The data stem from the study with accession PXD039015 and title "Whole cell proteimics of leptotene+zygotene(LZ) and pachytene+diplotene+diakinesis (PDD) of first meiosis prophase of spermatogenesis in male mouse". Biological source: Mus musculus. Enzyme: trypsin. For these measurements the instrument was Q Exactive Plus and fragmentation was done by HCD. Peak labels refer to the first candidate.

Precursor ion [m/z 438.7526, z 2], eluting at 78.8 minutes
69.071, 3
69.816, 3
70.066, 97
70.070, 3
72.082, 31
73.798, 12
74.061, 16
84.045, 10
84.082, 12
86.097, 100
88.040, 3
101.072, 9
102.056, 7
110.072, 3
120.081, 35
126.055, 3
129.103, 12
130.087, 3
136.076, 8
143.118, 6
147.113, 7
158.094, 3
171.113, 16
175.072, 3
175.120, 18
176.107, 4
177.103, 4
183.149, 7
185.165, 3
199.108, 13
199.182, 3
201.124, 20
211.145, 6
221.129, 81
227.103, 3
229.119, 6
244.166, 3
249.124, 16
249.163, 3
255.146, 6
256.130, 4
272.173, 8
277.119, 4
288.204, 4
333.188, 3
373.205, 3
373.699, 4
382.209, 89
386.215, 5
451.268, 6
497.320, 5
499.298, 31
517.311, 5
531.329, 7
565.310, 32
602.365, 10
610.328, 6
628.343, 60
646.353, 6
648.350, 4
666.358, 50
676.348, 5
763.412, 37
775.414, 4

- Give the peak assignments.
  70.07,immonium P
74.06,immonium T
86.10,immonium L/I
136.08,immonium Y
158.09,y1-NH3
171.11,int(PT-CO)
175.12,y1
183.15,a2
199.11,int(PT)
211.15,b2
288.20,y2
373.21,y6-H2O 2+
373.70,y6-NH3 2+
382.21,y6 2+
451.27,y3
565.31,y4
648.35,y5-H2O
666.36,y5
763.41,y6

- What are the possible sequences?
  IPTNYLR, 99%
Probably mixed in: TFEINPR (2+, m/z 438.73): b2 249.12, y2 272.17, y3 386.22, y4 499.30, y5 628.34, y6 775.41